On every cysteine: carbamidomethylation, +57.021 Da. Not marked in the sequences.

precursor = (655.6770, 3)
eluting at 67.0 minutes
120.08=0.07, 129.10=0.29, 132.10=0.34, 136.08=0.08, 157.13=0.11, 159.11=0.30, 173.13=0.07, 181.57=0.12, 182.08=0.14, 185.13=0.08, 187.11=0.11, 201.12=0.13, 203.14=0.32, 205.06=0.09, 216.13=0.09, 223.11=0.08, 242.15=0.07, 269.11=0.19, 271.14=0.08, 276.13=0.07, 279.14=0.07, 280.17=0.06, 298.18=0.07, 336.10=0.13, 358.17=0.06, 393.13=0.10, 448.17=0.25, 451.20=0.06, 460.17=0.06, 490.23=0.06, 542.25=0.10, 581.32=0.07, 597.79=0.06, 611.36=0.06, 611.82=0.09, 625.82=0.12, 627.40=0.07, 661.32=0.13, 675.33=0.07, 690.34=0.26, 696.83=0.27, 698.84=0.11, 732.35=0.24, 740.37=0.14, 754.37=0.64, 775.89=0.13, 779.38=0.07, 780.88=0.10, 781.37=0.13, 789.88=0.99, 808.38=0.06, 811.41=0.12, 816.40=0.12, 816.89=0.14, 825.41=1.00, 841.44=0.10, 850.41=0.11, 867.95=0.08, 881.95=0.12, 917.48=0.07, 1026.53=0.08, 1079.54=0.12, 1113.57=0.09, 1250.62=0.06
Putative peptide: SVNGVDLRNASHEQAAIAL, probability 99%
Modified residues: none | Theoretical neutral mass: 1964.0076 Da | Precursor error: +0.8 ppm | Matched intensity: 52% | Backbone bonds with an ion: 11 of 18 | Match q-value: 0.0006 | From protein: Disks large homolog 4 (DLG4, P78352) | Order not fixed by the main ion series: S1-V2, N3-G4, V5-A10
Explained peaks: b16++ at 825.41, b15++ at 789.88, b14++ at 754.37, y1+ at 132.10, y2+ at 203.14, a2+ at 159.11, b13++ at 690.34, b16-NH3++ at 816.89, b15-NH3++ at 781.37, b12++ at 625.82, b17++ at 881.95, b16-H2O++ at 816.40, b2+ at 187.11, b15-H2O++ at 780.88, b11+ at 1113.57, y2-H2O+ at 185.13, b10+ at 1026.53, internal VNG at 271.14, b4+ at 358.17, b12+ at 1250.62

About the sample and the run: Sampled organism(s): Homo sapiens. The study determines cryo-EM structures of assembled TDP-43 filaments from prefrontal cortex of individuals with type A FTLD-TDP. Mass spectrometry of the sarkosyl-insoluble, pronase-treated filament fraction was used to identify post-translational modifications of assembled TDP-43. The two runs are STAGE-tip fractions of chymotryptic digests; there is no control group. Cleavage enzyme: chymotrypsin. Fragment spectra were generated by HCD and measured on Orbitrap Eclipse.